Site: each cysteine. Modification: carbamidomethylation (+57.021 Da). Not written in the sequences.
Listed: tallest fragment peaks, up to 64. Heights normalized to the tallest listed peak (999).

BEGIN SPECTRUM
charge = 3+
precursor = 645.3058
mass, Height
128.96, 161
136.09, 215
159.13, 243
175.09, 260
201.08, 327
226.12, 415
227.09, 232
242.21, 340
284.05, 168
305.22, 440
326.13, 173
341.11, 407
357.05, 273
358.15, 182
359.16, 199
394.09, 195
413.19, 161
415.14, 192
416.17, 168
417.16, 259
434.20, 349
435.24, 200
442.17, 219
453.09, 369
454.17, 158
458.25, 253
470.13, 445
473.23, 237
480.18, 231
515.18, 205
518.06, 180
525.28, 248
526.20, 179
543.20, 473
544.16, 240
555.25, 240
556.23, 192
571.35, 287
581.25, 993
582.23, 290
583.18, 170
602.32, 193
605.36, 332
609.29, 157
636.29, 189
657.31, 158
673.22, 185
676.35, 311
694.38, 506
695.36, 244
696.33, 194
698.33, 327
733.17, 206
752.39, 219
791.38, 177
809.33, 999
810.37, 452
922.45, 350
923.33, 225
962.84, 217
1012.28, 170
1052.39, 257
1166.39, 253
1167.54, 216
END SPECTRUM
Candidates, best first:
#1 LQDGEPQDELDIFEGTK	99%
Calculated monoisotopic mass: 1932.8953 Da
Backbone bonds with an ion: 11 of 16
Protein: Hemolysin-type calcium-binding region (Tery_0419, Q119E3)
Measured neutral mass: 1932.896 Da
Stretches of unproven order: L1-Q2, G4-E5, P6-Q7, G15-K17
Matched peaks:
305.22 y3
434.20 y4
581.25 y5
694.38 y6
809.33 y7
922.45 y8
1166.39 y10
242.21 b2
357.05 b3
543.20 b5
442.17 b8^2
1012.28 b9
417.16 y4-NH3
676.35 y6-H2O
791.38 y7-H2O
525.28 b5-H2O
515.18 a5
582.23 y5+i
695.36 y6+i
810.37 y7+i
923.33 y8+i
1167.54 y10+i

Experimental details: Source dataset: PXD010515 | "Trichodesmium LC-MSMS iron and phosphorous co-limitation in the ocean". Sample species: Trichodesmium erythraeum IMS101. Recorded for this sample: strain: IMS101. Proteolytic enzyme: trypsin. Measurements were performed with Orbitrap Fusion as the instrument. Fragment tolerance: 0.5 m/z.